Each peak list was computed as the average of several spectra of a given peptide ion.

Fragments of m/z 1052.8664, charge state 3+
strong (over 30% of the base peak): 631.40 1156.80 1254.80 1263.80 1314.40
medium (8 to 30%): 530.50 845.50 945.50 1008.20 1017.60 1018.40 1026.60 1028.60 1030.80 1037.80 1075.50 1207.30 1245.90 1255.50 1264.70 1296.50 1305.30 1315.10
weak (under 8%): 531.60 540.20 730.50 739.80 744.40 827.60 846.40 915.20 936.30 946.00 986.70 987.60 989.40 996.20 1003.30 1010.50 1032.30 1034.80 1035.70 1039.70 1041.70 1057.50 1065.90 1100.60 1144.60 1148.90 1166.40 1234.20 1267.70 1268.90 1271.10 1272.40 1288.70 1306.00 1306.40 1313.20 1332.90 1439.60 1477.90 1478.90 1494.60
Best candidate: VFDLAALVQSHPEANSPITTGYTLTPEER, 99%
Chemical formula: C140H218N36O47 | Theoretical neutral mass: 3155.5775 Da | From protein: U2 small nuclear ribonucleoprotein A' (lea1, Q9USX8) | Protein positions: 181-209 | Protein's organism: Schizosaccharomyces pombe
Fragment annotation:
y4	530.50
y4 isotope	531.60
y5	631.40
b7	730.50
y6	744.40
y7	845.50
y7 isotope	846.40
b18(2+)	945.50
b19(2+)	996.20
b10-H2O	1026.60
b20-H2O(2+)	1037.80
b21(2+)	1075.50
y20(2+)	1100.60
b22(2+)	1156.80
b23(2+)	1207.30
b24-H2O(2+)	1254.80
b24(2+)	1263.80
y11	1267.70
b25-H2O(2+)	1305.30
b25(2+)	1314.40
y13	1477.90

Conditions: The sample material stems from Schizosaccharomyces pombe. The fragments were produced by CID. Fragment m/z values are accurate only to about 0.5.